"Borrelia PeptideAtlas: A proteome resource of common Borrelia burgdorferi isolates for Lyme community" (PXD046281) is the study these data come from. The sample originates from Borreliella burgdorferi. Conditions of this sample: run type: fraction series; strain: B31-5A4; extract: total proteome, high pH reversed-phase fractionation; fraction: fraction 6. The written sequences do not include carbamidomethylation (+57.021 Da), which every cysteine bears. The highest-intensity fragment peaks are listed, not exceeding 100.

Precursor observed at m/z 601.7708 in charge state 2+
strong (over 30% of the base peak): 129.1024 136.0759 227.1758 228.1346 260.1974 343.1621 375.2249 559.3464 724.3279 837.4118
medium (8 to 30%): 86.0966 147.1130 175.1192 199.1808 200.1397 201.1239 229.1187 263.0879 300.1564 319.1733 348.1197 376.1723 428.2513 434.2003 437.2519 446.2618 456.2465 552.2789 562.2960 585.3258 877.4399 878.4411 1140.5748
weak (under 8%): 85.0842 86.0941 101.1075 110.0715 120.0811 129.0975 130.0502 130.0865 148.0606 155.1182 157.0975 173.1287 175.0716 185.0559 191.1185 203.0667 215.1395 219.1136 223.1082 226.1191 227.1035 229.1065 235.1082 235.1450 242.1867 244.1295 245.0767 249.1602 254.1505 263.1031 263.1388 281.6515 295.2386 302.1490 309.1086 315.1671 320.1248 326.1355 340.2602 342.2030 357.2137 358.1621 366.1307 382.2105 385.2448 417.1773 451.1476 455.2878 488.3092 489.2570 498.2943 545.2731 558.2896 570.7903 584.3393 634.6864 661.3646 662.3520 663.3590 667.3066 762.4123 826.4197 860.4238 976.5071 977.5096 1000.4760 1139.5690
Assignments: y1 +K 147.1130 | y2 +I 260.1974 | y3 +N[+0.9840] 375.2249 | y4 +N 489.2570 | y1-H2O 129.1024 | y1-NH3 130.0865 | y2-H2O 242.1867 | y3-H2O 357.2137 | y5-NH3 585.3258 | a1 101.1075 | int. NDL 343.1621 | int. LNN[+0.9840]I 456.2465 | imm. L/I 86.0966 | imm. Y 136.0759
First choice: KY[+79.9663]NDLNN[+0.9840]IK (75%); KY[+79.9663]NDLN[+0.9840]NIK (10%)
Localization is not certain.